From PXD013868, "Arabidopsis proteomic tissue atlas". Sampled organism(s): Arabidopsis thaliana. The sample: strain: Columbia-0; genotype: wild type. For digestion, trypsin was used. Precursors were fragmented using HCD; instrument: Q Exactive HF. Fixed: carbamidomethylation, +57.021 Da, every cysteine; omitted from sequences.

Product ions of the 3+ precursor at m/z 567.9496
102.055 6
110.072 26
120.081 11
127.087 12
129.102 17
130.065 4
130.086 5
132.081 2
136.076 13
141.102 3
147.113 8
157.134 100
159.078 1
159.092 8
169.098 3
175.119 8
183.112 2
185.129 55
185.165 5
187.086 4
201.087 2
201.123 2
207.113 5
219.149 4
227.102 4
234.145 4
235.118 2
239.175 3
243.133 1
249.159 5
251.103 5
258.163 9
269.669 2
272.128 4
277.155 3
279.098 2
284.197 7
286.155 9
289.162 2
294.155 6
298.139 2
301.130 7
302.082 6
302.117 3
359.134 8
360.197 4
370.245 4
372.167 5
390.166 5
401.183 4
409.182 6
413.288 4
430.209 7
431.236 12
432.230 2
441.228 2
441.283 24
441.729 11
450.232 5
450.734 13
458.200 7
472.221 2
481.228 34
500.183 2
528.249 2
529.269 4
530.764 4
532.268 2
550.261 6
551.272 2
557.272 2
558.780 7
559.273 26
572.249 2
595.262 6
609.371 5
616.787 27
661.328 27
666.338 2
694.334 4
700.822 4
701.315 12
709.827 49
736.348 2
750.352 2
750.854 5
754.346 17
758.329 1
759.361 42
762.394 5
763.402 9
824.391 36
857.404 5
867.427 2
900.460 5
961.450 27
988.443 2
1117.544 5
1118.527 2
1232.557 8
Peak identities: 175.119 -> y1 +R; 289.162 -> y2 +N; 360.197 -> y3 +A; 431.236 -> y4 +A; 661.328 -> y6 +TE; 824.391 -> y7 +Y; 961.450 -> y8 +H; 481.228 -> y8^2+; 530.764 -> y9^2+ +V; 1117.544 -> y10 +G; 559.273 -> y10^2+; 1232.557 -> y11 +D; 616.787 -> y11^2+; 709.827 -> y12^2+ +W; 759.361 -> y13^2+ +V; 185.129 -> b2 +AI; 284.197 -> b3 +V; 272.128 -> y5-17^2+; 472.221 -> y8-18^2+; 700.822 -> y12-18^2+; 701.315 -> y12-17^2+; 750.352 -> y13-18^2+; 750.854 -> y13-17^2+; 157.134 -> a2; 201.087 -> EA internal; 258.163 -> VW-28 internal; 286.155 -> VW internal; 294.155 -> GVH internal; 301.130 -> HY internal; 302.117 -> WD internal; 359.134 -> WDG internal; 401.183 -> VWD internal; 409.182 -> DGVH internal; 102.055 -> imm. E; 110.072 -> imm. H; 136.076 -> imm. Y; 159.092 -> imm. W
Peptide: AIVWDGVHYTEAANR
Assignment confidence: 0.99
Other possibilities: none in contention
Chemical formula: C76H112N22O23
Theoretical neutral mass: 1700.8271 Da
Cleavages seen: 12 of 14
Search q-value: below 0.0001